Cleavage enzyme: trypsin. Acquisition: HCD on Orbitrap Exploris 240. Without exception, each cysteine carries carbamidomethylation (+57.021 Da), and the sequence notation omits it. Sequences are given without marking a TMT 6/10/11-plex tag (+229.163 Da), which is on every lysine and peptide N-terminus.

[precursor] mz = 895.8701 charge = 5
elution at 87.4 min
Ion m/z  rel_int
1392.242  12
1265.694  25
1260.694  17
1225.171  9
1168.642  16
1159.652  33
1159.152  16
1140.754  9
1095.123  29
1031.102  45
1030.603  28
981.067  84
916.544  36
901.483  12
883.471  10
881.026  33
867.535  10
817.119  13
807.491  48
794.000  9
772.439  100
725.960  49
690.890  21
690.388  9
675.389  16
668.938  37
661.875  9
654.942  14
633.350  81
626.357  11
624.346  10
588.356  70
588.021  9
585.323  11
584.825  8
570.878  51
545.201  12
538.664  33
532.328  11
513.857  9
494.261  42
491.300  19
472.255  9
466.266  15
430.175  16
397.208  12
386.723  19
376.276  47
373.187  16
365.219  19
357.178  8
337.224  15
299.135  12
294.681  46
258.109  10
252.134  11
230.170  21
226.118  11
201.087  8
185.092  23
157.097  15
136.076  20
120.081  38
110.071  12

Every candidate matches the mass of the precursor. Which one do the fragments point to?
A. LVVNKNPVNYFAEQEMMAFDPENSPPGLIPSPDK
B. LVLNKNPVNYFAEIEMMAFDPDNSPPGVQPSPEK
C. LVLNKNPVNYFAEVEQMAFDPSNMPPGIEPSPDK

C - LVLNKNPVNYFAEVEQMAFDPSNMPPGIEPSPDK.

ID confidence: 99%
Assignments:
- F immonium, 120.081
- Y immonium, 136.076
- int. PS-CO, 157.097
- int. PS, 185.092
- int. AE, 201.087
- tag ion, 230.170
- int. PPG, 252.134
- int. EQ, 258.109
- y3++, 294.681
- int. PSN, 299.135
- int. VEQ, 357.178
- int. PPGI, 365.219
- y1, 376.276
- y5++, 386.723
- int. PGIE, 397.208
- int. PSNM, 430.175
- y2, 491.300
- int. PPGIE, 494.261
- b5++, 513.857
- b6++, 570.878
- y9++, 584.825
- y9++ isotope, 585.323
- y3, 588.356
- y10-H2O++, 624.346
- y10++, 633.350
- b8++, 668.938
- y4, 675.389
- b9++, 725.960
- y5, 772.439
- b10++, 807.491
- b11++, 881.026
- y6-H2O, 883.471
- y6, 901.483
- b12++, 916.544
- b13++, 981.067
- b14++, 1030.603
- b14++ isotope, 1031.102
- b15++, 1095.123
- b6, 1140.754
- b16++, 1159.152
- b16++ isotope, 1159.652
- y9, 1168.642
- y10, 1265.694